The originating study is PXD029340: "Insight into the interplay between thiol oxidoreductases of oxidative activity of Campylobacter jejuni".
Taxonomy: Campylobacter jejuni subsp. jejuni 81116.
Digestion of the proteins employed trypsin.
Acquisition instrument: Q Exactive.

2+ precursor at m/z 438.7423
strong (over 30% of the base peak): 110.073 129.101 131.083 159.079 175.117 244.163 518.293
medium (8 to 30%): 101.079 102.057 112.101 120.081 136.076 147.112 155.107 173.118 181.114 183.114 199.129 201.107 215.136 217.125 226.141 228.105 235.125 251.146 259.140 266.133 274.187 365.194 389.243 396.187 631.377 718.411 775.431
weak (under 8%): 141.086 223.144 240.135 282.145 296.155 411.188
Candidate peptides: {"TGSIEITR": "very strong"}
Molecular formula: C36H65N11O14; Precursor error: -1.4 ppm; Explained intensity: 26%; Measured neutral mass: 875.470 Da; Order taken from the database: E5-T7
Annotation: 131.083 a2, 159.079 b2, 175.117 y1, 259.140 y2-NH3, 518.293 y4, 631.377 y5, 718.411 y6, 775.431 y7